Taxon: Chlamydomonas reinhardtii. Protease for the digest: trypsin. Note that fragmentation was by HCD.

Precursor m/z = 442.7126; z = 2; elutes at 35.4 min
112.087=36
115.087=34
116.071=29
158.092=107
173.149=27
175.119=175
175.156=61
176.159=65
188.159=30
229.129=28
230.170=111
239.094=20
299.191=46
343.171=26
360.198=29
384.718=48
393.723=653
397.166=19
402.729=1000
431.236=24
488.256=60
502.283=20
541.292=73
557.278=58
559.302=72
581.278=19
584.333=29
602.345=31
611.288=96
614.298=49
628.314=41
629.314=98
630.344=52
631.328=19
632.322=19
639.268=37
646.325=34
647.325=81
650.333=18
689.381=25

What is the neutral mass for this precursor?
First m/z − 1.00728, then × 2: 883.411 Da.

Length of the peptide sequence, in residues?
It has 7 residues.

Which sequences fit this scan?
[+229.1629]-S[+79.9663]GAGGAR
Conf.: 0.99

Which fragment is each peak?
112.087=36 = imm(R-NH3)
115.087=34 = n/a
116.071=29 = n/a
158.092=107 = y(1)-NH3+
173.149=27 = n/a
175.119=175 = y(1)+
175.156=61 = n/a
176.159=65 = n/a
188.159=30 = n/a
229.129=28 = y(2)-NH3+
230.170=111 = whole tag
239.094=20 = n/a
299.191=46 = n/a
343.171=26 = y(4)-NH3+
360.198=29 = y(4)+
384.718=48 = n/a
393.723=653 = p-H3PO4++
397.166=19 = b(1)+
402.729=1000 = n/a
431.236=24 = y(5)+
488.256=60 = y(6)+
502.283=20 = n/a
541.292=73 = b(5)-H3PO4+
557.278=58 = n/a
559.302=72 = n/a
581.278=19 = n/a
584.333=29 = n/a
602.345=31 = n/a
611.288=96 = n/a
614.298=49 = n/a
628.314=41 = n/a
629.314=98 = n/a
630.344=52 = n/a
631.328=19 = n/a
632.322=19 = n/a
639.268=37 = b(5)+
646.325=34 = n/a
647.325=81 = n/a
650.333=18 = n/a
689.381=25 = n/a

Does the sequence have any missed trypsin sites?
It has none.

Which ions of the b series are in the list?
b1 and b5.